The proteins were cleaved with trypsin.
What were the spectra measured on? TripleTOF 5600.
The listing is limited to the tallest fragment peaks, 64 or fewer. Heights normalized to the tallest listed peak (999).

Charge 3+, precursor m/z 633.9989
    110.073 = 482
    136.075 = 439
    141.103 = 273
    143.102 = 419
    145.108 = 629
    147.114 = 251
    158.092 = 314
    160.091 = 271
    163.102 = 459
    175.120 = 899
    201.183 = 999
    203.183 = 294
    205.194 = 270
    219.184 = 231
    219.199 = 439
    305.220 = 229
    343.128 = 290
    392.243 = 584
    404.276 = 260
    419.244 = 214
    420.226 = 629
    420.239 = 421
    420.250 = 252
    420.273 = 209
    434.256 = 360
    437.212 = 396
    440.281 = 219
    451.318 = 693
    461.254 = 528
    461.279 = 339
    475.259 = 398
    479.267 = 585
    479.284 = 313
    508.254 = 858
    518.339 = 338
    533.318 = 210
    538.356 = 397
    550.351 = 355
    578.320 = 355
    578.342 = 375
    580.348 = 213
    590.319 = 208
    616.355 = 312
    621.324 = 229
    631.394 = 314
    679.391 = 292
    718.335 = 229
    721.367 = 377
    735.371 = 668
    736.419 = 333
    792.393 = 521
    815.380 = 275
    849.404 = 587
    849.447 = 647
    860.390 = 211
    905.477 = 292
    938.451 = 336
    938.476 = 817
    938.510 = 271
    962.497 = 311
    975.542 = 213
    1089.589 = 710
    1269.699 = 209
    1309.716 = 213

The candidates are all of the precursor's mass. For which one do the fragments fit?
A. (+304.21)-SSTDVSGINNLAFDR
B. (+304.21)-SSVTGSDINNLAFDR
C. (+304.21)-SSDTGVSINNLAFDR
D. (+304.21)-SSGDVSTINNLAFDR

B.

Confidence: confident, 99%
Annotation:
175.120	y1
508.254	y4
938.476	b7
735.371	y6
849.404	y7
392.243	b1
461.254	b2-H2O
437.212	y3
578.342	b3
550.351	a3
736.419	b5
158.092	y1-NH3
479.284	b2
962.497	y8
679.391	b4
621.324	y5
718.335	y6-NH3